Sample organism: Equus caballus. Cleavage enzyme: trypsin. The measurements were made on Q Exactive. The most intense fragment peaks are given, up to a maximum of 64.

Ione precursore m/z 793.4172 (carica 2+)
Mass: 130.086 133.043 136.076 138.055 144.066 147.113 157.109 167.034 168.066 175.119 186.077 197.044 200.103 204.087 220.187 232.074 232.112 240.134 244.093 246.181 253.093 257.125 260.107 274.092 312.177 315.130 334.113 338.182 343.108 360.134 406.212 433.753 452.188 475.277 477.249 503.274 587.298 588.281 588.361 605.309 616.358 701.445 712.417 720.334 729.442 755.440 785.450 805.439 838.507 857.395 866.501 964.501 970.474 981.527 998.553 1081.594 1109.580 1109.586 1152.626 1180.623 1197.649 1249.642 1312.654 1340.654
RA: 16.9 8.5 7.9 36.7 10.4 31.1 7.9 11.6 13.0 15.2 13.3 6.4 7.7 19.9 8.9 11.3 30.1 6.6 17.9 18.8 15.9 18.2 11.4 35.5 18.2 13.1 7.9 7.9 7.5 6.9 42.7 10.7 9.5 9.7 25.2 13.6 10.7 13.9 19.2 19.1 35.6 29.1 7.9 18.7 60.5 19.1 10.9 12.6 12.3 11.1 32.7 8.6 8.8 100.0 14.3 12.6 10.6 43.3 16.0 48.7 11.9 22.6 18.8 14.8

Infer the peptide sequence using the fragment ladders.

The precursor appears at m/z 793.4172 with charge 2+; its neutral mass is 1584.820 Da.

The y-ion series, read from the C-terminus, with a start of 19.018 (water plus a proton):
y1 147.113: +128.095 = K
y2 246.181: +99.068 = V
y3 406.212: +160.031 = C(+57.02)
y4 477.249: +71.037 = A
y5 605.309: +128.060 = Q
y6 720.334: +115.025 = D
y7 857.395: +137.061 = H
y8 970.474: +113.079 = L/I
Gap from the last y ion to MH+: 615.35 = a stretch that the mass alone does not identify

Starting from a proton (1.007), the b series reads from the N-terminus:
b ion 503.274: +502.267 = a stretch that the mass alone does not identify
b ion 616.358: +113.084 = L/I
b ion 729.442: +113.084 = L/I
b ion 866.501: +137.059 = H
b ion 981.527: +115.026 = D
b ion 1109.586: +128.059 = Q
b ion 1180.623: +71.037 = A
b ion 1340.654: +160.031 = C(+57.02)
From the end of the b ladder to the whole peptide (MH+, less water): 227.16 = tentatively K + V, order unknown

Reading, N- to C-terminus: [gap 502.267]LLHDQAC[+57.0215]VK (unresolved stretches are given as masses). Each L may be isoleucine.

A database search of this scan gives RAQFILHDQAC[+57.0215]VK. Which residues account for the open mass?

502.267 = RAQF (calculated 502.265)
The whole peptide comes to 1584.819 Da, against 1584.820 measured.

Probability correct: 99%
Fragment ions:
- 981.527: b8
- 729.442: b6
- 1180.623: b10
- 1109.586: b9
- 406.212: y3
- 616.358: b5
- 866.501: b7
- 147.113: y1
- 232.112: int. C[+57.0215]V-28
- 701.445: a6
- 477.249: y4
- 588.361: a5
- 605.309: y5
- 246.181: y2
- 1312.654: a11
- 720.334: y6
- 244.093: int. DQ
- 130.086: y1-17
- 1152.626: a10
- 253.093: int. HD
- 1340.654: b11
- 588.281: y5-17
- 503.274: b4
- 315.130: int. DQA
- 1081.594: a9
- 838.507: a7
- 260.107: int. C[+57.0215]V
- 232.074: int. AC[+57.0215]
- 857.395: y7
- 433.753: b7^2+
- 475.277: a4
- 452.188: int. HDQA
- 970.474: y8
- 964.501: b8-17
- 133.043: C(cam) immonium
- 712.417: b6-17
- 200.103: int. AQ
- 360.134: int. QAC[+57.0215]